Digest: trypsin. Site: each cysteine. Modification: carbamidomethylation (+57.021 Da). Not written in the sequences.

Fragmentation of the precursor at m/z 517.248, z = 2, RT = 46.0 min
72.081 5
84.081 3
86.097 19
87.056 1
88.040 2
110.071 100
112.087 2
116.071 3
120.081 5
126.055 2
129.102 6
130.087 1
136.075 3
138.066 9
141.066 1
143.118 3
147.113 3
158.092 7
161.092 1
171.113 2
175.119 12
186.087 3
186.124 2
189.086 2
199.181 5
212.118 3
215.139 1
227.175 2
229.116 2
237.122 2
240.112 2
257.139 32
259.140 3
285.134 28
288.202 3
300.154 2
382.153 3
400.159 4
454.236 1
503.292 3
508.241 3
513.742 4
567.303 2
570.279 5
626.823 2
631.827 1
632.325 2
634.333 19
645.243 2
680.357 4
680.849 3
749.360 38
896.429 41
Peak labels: 175.119: y1, 503.292: y4, 634.333: y5, 749.360: y6, 896.429: y7, 285.134: b2, 400.159: b3, 645.243: b5, 158.092: y1-NH3, 259.140: y2-NH3, 382.153: b3-H2O, 257.139: a2, 508.241: prec-H2O++, 215.139: internal LT, 86.097: L/I immonium, 87.056: N immonium, 88.040: D immonium, 110.071: H immonium, 112.087: R-NH3 immonium, 120.081: F immonium
Candidate: HFDMNLTR (confidence 0.99)
PTMs: none | Molecular formula: C44H68N14O13S | Share of listed intensity explained: 77% | Backbone bonds with an ion: 6 of 7 | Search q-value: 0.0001 | Neutral mass: 1032.481 Da | Order not fixed by the main ion series: L6-T7